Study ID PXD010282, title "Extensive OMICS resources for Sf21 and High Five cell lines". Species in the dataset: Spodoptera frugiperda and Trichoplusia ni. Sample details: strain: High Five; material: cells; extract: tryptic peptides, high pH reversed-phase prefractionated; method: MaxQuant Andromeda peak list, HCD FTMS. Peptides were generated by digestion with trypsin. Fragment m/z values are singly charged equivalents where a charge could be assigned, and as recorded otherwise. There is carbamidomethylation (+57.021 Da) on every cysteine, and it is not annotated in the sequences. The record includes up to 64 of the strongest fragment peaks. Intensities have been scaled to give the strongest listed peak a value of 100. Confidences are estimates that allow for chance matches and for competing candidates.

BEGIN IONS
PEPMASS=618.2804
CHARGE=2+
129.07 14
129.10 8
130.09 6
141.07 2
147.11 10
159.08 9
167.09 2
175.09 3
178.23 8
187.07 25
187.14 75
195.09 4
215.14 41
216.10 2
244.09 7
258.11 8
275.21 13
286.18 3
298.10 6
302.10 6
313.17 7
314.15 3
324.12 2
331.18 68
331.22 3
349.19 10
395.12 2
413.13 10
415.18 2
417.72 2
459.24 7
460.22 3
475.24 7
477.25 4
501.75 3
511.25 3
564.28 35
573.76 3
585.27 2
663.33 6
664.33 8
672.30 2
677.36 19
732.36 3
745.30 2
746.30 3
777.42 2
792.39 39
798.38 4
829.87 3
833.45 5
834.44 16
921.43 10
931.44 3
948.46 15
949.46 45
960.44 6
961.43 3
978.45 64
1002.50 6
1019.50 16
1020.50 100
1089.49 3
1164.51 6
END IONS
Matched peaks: y1 +K (147.11) | y2 +W[+15.9949] (349.19) | y3 +Q (477.25) | y4 +S (564.28) | y5 +L (677.36) | y6 +D (792.39) | y7 +E (921.43) | y8 +G (978.45) | y10 +GE (1164.51) | b2 +AG (129.07) | b3 +E (258.11) | y1-H2O (129.10) | y1-NH3 (130.09) | y2-H2O (331.18) | y3-H2O (459.24) | y3-NH3 (460.22) | y8-H2O (960.44) | y8-NH3 (961.43) | y9-H2O (1089.49) | y10-H2O++ (573.76) | int GEG (244.09) | int GED (302.10) | int GEDL (415.18)
First choice: AGEGEDLSQW[+15.9949]K - good
Bonds covered: 10 of 10
Measured neutral mass: 1234.546 Da
Residues the ladder does not order: none